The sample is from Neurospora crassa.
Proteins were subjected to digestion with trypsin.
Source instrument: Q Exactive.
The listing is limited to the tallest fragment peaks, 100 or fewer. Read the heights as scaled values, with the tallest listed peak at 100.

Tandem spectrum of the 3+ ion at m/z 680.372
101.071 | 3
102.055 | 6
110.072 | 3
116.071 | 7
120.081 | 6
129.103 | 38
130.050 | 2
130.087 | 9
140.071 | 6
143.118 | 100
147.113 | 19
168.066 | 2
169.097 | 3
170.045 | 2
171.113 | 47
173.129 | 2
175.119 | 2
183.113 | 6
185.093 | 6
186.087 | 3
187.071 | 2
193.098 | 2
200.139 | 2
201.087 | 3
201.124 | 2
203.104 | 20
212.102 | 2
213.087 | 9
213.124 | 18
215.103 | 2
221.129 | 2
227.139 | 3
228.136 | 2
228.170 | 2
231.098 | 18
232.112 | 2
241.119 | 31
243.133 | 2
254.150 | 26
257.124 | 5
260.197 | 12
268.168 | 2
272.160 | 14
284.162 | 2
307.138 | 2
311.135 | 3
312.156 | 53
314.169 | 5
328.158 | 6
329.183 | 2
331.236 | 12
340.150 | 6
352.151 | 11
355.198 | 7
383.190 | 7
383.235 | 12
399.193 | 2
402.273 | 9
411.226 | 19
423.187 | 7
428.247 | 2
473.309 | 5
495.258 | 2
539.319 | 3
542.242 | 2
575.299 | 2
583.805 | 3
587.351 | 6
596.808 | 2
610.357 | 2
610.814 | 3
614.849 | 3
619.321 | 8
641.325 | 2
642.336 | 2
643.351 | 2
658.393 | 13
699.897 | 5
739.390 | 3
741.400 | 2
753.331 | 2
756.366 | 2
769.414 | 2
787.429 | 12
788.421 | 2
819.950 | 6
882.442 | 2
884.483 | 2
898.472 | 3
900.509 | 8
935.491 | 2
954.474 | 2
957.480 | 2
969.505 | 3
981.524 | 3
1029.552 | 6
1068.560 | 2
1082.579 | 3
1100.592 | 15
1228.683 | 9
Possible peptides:
- AVTEPE(me)AVKAELEANAAAIK, probability 85%
PTMs: methylation on E6
Calculated monoisotopic mass: 2038.0946 Da
Intensity explained: 78%
Bond coverage: 16 of 19
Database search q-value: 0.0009
Source protein: 5-methyltetrahydropteroyltriglutamate--homocysteine S-methyltransferase (met-8, Q1K5P6)
Species: Neurospora crassa
Order not shown by the fragments: A1-V2, P5-E6, A7-V8
Explained peaks:
147.113 → y1
260.197 → y2
331.236 → y3
402.273 → y4
473.309 → y5
587.351 → y6
658.393 → y7
787.429 → y8
900.509 → y9
1029.552 → y10
1100.592 → y11
1228.683 → y12
614.849 → y12++
699.897 → y14++
819.950 → y16++
884.483 → y17++
171.113 → b2
272.160 → b3
641.325 → b6
129.103 → y1-H2O
130.087 → y1-NH3
769.414 → y8-H2O
1082.579 → y11-H2O
254.150 → b3-H2O
383.190 → b4-H2O
143.118 → a2
173.129 → int. VT-CO
183.113 → int. VT-H2O
186.087 → int. AN
200.139 → int. KA
201.087 → int. AE
201.124 → int. VT
203.104 → int. TE-CO
213.087 → int. TE-H2O
213.124 → int. PE(me)-CO
215.103 → int. E(me)A
228.170 → int. VK
231.098 → int. TE
241.119 → int. PE(me)
243.133 → int. EL
257.124 → int. ANA
312.156 → int. PE(me)A
314.169 → int. E(me)AV
329.183 → int. KAE
411.226 → int. PE(me)AV
428.247 → int. VKAE
539.319 → int. PE(me)AVK
610.357 → int. PE(me)AVKA
102.055 → imm(E)